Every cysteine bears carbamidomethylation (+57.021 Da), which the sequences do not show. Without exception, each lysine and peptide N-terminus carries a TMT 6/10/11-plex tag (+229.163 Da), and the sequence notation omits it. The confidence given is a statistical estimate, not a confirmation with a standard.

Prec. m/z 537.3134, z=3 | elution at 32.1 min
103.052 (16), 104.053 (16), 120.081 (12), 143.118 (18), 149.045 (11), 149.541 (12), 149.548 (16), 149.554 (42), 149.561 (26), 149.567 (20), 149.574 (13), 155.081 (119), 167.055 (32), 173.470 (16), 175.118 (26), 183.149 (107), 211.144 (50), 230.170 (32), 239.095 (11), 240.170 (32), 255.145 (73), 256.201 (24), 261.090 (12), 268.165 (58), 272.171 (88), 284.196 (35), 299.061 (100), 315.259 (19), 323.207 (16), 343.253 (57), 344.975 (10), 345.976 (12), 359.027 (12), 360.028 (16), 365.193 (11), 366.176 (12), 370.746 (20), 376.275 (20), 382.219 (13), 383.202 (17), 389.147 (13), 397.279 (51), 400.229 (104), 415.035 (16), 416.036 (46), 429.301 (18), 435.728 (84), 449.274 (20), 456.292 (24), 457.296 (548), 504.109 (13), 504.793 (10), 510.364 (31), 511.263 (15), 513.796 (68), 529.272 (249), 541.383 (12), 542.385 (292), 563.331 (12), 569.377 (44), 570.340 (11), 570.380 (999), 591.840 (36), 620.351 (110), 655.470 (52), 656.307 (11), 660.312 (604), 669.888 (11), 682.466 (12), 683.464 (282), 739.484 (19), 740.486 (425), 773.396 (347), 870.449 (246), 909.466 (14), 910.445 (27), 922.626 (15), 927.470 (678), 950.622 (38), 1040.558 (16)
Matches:
1) LNLIGPLMEQPR (confidence 0.99)
Formula: C69[13C]4H125N18[15N]O19S; Calculated mass: 1608.9224 Da; Error: -2.5 ppm; Intensity explained: 84%; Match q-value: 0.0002; Protein: Putative voltage-gated protein (CTHT_0063760, G0SEH4); Position in protein: 182-193; Residues whose order the peaks leave open: none
What each peak is: 175.118: y1, 272.171: y2, 400.229: y3, 529.272: y4, 660.312: y5, 773.396: y6, 870.449: y7, 435.728: y7^2, 927.470: y8, 1040.558: y9, 343.253: b1, 457.296: b2, 570.380: b3, 683.464: b4, 740.486: b5, 950.622: b7, 255.145: y2-NH3, 382.219: y3-H2O, 383.202: y3-NH3, 511.263: y4-H2O, 909.466: y8-H2O, 910.445: y8-NH3, 315.259: a1, 429.301: a2, 542.385: a3, 655.470: a4, 922.626: a7, 155.081: internal GP, 183.149: internal PL-CO, 211.144: internal PL, 261.090: internal ME, 268.165: internal IGP, 284.196: internal LIG, 389.147: internal MEQ, 104.053: immonium M, 230.170: cleaved tag

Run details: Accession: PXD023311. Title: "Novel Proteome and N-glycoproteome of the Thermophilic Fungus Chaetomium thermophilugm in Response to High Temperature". Source organism: Thermochaetoides thermophila. Conditions of this sample: strain: CGMCC 3.17990; material: mycelium; medium: CCM medium; time: 3 days growth; temperature: 30, 50 and 55 °C mixed in one TMT set; fraction: 9. Digested with trypsin. Tandem mass spectra were obtained on Q Exactive Plus by means of HCD fragmentation.